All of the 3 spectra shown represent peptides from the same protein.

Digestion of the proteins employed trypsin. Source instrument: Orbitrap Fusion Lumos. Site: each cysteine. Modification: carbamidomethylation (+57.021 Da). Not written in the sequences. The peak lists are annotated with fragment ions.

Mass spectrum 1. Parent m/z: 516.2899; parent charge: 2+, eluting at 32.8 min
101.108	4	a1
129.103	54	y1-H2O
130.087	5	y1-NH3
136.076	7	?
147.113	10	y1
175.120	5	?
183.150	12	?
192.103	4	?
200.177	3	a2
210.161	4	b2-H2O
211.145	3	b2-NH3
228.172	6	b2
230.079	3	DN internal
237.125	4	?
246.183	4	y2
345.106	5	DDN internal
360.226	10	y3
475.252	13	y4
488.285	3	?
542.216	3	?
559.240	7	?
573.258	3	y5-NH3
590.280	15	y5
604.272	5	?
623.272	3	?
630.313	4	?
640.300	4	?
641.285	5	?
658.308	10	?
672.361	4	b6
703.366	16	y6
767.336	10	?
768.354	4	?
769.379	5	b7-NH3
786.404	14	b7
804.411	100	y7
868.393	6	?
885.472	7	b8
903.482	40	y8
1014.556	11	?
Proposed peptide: KVTLDDNVK - 0.99

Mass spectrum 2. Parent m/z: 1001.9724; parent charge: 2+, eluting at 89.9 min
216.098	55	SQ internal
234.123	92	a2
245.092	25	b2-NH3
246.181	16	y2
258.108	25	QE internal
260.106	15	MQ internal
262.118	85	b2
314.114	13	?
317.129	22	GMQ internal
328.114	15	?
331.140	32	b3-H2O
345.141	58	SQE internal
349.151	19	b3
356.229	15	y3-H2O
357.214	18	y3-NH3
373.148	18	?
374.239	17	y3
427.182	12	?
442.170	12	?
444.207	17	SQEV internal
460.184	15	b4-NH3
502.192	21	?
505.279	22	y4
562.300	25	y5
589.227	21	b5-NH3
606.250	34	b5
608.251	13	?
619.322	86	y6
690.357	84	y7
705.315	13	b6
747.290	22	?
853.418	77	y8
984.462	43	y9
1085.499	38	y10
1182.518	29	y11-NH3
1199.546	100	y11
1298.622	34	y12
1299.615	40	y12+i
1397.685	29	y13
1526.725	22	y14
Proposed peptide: NFSQEVVNTMYAGGMQVK - 0.99

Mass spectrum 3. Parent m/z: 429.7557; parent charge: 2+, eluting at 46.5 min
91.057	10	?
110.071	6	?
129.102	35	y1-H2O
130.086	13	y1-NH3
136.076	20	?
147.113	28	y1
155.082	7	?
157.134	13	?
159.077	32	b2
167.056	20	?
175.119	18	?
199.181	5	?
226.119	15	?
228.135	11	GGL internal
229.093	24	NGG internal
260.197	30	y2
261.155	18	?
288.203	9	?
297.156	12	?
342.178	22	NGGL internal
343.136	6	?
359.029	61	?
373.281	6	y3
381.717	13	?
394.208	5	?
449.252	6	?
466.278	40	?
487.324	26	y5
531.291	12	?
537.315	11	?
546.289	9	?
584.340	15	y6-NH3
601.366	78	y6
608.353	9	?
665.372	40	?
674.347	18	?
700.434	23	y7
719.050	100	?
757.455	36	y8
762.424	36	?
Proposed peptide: TGVNGGLLK - 0.99

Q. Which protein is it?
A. Uncharacterized protein (g.24719, A0A1B6F3W6, Cuerna arida).

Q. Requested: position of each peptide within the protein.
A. KVTLDDNVK (25-33), NFSQEVVNTMYAGGMQVK (167-184), TGVNGGLLK (244-252).

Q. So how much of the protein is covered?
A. Coverage 14% (36/260 residues).